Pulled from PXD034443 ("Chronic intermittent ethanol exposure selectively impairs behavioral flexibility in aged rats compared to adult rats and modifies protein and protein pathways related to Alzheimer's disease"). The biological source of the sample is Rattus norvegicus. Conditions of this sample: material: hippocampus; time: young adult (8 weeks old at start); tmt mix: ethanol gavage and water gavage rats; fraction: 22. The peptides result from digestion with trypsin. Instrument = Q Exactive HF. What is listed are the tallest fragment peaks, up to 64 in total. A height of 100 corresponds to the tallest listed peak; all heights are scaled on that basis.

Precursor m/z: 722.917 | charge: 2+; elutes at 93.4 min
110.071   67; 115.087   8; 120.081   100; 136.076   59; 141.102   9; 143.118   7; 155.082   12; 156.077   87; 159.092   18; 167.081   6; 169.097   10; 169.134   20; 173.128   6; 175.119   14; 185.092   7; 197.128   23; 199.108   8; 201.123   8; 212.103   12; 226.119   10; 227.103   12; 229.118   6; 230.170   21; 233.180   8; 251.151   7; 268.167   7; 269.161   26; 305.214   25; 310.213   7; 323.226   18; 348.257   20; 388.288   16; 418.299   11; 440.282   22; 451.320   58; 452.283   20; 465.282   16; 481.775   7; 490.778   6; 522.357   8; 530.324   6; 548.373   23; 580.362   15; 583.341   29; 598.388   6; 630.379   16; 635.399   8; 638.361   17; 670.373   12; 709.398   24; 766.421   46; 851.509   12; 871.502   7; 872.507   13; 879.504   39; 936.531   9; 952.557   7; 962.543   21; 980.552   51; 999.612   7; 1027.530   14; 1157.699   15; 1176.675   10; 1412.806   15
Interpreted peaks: F immonium = 120.081, y1 = 156.077, H immonium = 110.071, b6 = 980.552, b4 = 766.421, b5 = 879.504, y2 = 269.161, tag ion = 305.214, b3 = 709.398, PV internal = 197.128, b6-H2O = 962.543, b1 = 452.283, PV-CO internal = 169.134, W immonium = 159.092, b2 = 638.361, y4 = 465.282, a5 = 851.509, b8 = 1176.675, TP internal = 199.108, y2-H2O = 251.151, PVL internal = 310.213, a6 = 952.557
Proposed peptide: [TMTpro]-FWAGLTPVLH
How sure: 99%
Modifications: a TMTpro tag on the N-terminus | Chemical formula: C65[13C]7H106N14[15N]2O15 | Monoisotopic mass: 1443.8199 Da | Bonds covered: 8 of 9 | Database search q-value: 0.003 | From protein: F-box/LRR-repeat protein 16 (Fbxl16, Q5MJ12) | Protein positions: 133-142